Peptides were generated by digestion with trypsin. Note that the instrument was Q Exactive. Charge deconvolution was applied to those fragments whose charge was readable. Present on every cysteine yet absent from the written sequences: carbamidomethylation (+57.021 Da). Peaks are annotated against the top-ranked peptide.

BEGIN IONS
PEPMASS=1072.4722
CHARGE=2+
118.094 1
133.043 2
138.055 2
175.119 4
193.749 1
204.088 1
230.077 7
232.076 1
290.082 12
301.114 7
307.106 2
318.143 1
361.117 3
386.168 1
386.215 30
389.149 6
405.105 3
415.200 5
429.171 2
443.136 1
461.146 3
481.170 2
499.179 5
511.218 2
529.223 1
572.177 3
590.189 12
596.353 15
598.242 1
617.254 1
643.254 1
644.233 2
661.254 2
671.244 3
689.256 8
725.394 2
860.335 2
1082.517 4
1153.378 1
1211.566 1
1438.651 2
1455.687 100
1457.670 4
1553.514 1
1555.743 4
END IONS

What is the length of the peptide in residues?
Residues: 19.

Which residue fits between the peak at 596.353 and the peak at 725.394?
The spacing comes out at 129.041. That corresponds to glutamate (E), residue mass 129.043.

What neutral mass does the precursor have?
2142.930 Da, calculated as (m/z − 1.00728) × 2.

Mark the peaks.
175.119 [y1 +R], 386.215 [y3 +PN], 596.353 [y5 +PI], 725.394 [y6 +E], 1082.517 [y9 +ENN], 1211.566 [y10 +E], 1455.687 [y12 +PF], 230.077 [b3 +N(deam)GG], 301.114 [b4 +A], 461.146 [b5 +C], 590.189 [b6 +E], 689.256 [b7 +V], 1438.651 [y12-NH3], 443.136 [b5-H2O], 572.177 [b6-H2O], 671.244 [b7-H2O], 232.076 [int. AC], 290.082 [int. CE], 361.117 [int. ACE], 389.149 [int. CEV], 617.254 [int. PFEEN], 133.043 [imm C(cam)]

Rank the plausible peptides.
1) N(deam)GGACEVPFEENNEPIPNR (98%)